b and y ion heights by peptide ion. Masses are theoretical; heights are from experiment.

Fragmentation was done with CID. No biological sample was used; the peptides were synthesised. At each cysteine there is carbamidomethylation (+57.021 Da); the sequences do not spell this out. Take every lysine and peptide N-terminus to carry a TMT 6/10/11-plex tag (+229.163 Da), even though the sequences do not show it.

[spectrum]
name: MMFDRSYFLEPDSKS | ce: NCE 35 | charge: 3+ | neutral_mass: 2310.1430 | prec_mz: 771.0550
# MZ, Rel. Int., label
333.187, 2, y4++
361.211, 4, b1
381.713, 6, y5++
446.235, 2, y6++
455.727, 7, b5++
463.308, 6, y2
492.251, 6, b2
499.243, 3, b6++
550.340, 69, y3
576.311, 2, y8++
580.775, 5, b7++
639.320, 16, b3
654.309, 25, b8++
657.843, 8, y9++
665.367, 12, y4
701.359, 7, y10++
710.851, 22, b9++
754.347, 36, b4
762.419, 45, y5
775.373, 14, b10++
779.409, 19, y11++
823.899, 8, b11++
836.923, 4, y12++
881.413, 100, b12++
891.462, 11, y6
910.448, 8, b5
924.929, 5, b13++
975.977, 18, y14++
997.480, 1, b6
1004.546, 7, y7
1151.615, 3, y8
1160.543, 3, b7
1307.611, 4, b8
1314.678, 2, y9
1401.710, 4, y10
1420.695, 4, b9
1549.738, 8, b10
1761.818, 1, b12

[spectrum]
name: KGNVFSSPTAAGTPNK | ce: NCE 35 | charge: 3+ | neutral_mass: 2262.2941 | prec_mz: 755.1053
# MZ, Rel. Int., label
294.218, 4, b1++
344.713, 1, y4++
376.276, 10, y1
379.750, 7, b3++
429.284, 7, b4++
490.319, 7, y2
502.818, 20, b5++
543.311, 7, y9++
546.334, 18, b6++
586.827, 8, y10++
587.428, 100, b1
589.850, 61, b7++
630.343, 2, y11++
638.377, 2, b8++
644.450, 2, b2
688.419, 49, y4
688.901, 22, b9++
703.878, 2, y12++
724.419, 65, b10++
745.441, 30, y5
758.492, 1, b3
759.938, 24, b11++
788.448, 47, b12++
816.478, 42, y6
838.972, 100, b13++
857.561, 5, b4
887.515, 12, y7
944.520, 4, b15++
988.562, 6, y8
1004.629, 8, b5
1085.615, 18, y9
1091.661, 8, b6
1172.647, 3, y10
1178.693, 17, b7
1259.679, 3, y11
1376.794, 1, b9
1406.748, 1, y12
1447.831, 1, b10
1518.868, 1, b11
1676.937, 2, b13

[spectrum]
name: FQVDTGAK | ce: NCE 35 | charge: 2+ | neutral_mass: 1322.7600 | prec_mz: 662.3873
# MZ, Rel. Int., label
376.276, 16, y1
377.239, 20, b1
447.313, 6, y2
504.334, 15, y3
505.297, 33, b2
604.366, 21, b3
605.382, 100, y4
719.393, 91, b4
720.409, 46, y5
819.477, 21, y6
820.440, 12, b5
877.462, 6, b6
947.536, 22, y7
948.499, 16, b7

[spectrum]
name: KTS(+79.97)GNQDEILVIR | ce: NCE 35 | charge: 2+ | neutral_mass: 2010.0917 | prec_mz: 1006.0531
# MZ, Rel. Int., label
288.203, 3, y2
387.271, 2, y3
500.355, 9, y4
577.802, 1, b6++
587.428, 32, b1
613.440, 24, y5
635.316, 1, b7++
688.476, 15, b2
699.837, 2, b8++
742.482, 95, y6
756.379, 5, b9++
812.921, 3, b10++
857.509, 14, y7
862.455, 8, b11++
912.496, 100, b4
918.997, 16, b12++
985.568, 7, y8
1026.539, 4, b5
1099.611, 4, y9
1154.597, 5, b6
1156.632, 54, y10
1269.624, 38, b7
1323.630, 4, y11
1398.667, 8, b8
1424.678, 6, y12
1511.751, 7, b9
1624.835, 3, b10
1723.903, 6, b11
1836.987, 8, b12

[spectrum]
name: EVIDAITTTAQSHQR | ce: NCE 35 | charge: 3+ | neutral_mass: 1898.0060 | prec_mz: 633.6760
# MZ, Rel. Int., label
220.622, 1, y3++
303.178, 13, y2
328.167, 2, y5++
359.213, 2, b1
363.686, 5, y6++
414.210, 11, y7++
440.236, 18, y3
458.281, 6, b2
464.733, 16, y8++
515.257, 21, y9++
527.268, 56, y4
571.365, 12, b3
607.318, 11, y11++
655.327, 49, y5
686.392, 46, b4
721.373, 4, y13++
726.364, 58, y6
757.429, 100, b5
770.908, 4, y14++
798.925, 8, b13++
827.412, 43, y7
862.954, 30, b14++
870.513, 64, b6
928.460, 34, y8
971.561, 16, b7
1029.507, 29, y9
1072.609, 3, b8
1372.752, 1, b11

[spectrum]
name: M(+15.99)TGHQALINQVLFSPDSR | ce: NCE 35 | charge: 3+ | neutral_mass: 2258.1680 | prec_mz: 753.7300
# MZ, Rel. Int., label
262.151, 18, y2
377.178, 6, y3
436.218, 35, b6++
460.745, 6, y8++
474.231, 35, y4
535.275, 12, b3
561.263, 65, y5
581.796, 12, y10++
606.324, 29, b9++
638.338, 12, y11++
670.353, 53, b10++
672.334, 18, b4
694.880, 6, y12++
708.331, 59, y6
719.887, 100, b11++
730.399, 12, y13++
776.429, 65, b12++
794.428, 6, y14++
821.415, 65, y7
849.964, 53, b13++
871.429, 12, b6
893.480, 29, b14++
920.484, 35, y8
942.006, 18, b15++
984.513, 12, b7
999.519, 12, b16++
1043.035, 18, b17++
1048.542, 12, y9
1097.598, 12, b8
1162.585, 29, y10
1275.669, 12, y11